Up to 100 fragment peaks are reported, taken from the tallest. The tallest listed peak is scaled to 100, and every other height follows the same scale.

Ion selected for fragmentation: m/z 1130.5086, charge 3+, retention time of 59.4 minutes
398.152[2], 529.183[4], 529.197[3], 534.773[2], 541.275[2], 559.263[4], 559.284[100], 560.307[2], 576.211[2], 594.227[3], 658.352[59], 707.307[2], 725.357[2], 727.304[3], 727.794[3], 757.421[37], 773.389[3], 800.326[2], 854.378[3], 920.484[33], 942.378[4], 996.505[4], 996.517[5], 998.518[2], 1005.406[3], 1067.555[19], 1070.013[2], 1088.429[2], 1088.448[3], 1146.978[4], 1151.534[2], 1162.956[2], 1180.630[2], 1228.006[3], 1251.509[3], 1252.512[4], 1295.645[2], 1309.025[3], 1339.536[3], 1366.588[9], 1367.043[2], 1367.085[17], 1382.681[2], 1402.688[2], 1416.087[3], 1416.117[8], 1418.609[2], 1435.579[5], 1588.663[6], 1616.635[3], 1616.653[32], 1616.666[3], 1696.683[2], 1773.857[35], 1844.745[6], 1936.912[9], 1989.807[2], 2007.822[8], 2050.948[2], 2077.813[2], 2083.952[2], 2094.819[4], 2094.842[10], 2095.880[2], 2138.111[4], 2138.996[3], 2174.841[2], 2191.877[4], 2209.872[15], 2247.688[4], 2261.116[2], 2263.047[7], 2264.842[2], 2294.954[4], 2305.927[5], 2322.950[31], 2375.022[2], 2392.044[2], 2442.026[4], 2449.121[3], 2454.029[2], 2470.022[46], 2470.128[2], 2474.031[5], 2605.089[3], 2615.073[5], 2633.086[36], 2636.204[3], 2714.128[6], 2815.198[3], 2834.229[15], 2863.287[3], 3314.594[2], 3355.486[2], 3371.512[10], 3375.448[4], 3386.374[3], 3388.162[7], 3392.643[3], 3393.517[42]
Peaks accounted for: y5 = 559.284, y6 = 658.352, b20 = 2470.022, y7 = 757.421, b21 = 2633.086, y15 = 1773.857, y8 = 920.484, b13 = 1616.653, b19 = 2322.950, y9 = 1067.555, b22^2+ M+1 = 1367.085, b18 = 2209.872, b17 = 2094.842, y16 = 1936.912, b22^2+ = 1366.588, b16 = 2007.822, b23^2+ = 1416.117, b22-H2O = 2714.128, a13 = 1588.663, b15 = 1844.745, b21-H2O = 2615.073, b19-NH3 = 2305.927, b12-H2O = 1435.579, a19 = 2294.954, b8 = 942.378, b10 = 1252.512, a20 = 2442.026, b4 = 529.183, b18-H2O = 2191.877, y22 = 2636.204, b11 = 1339.536, b12^2+ = 727.304, a21 = 2605.089, int(PMYSD) = 594.227, y13^2+ = 773.389, y17 = 2050.948, y12 = 1382.681, b16-H2O = 1989.807, b17-NH3 = 2077.813, b14-NH3 = 1696.683, b3 = 398.152, b13-NH3^2+ = 800.326, y10 = 1180.630, int(PMYSDL) = 707.307, y5-H2O = 541.275
Top candidate: EHMMPQSTFYSNYPMYSDLFYVVPTDAR - very high
Modified residues: none | Molecular formula: C154H217N35O46S3 | Precursor mass error: +4.7 ppm | Intensity explained: 73% | Bonds covered: 17 of 27 | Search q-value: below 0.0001 | Measured neutral mass: 3388.504 Da | Order taken from the database: E1-M3, P5-Q6, S7-T8, F9-Y10, P14-M15, P24-R28

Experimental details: Species sampled: Chryseobacterium nematophagum. Sample details: material: culture supernatant (secreted proteins); genotype: wild type; time: overnight culture; extract: TCA precipitation. Peptides were generated by digestion with trypsin. Run on timsTOF HT.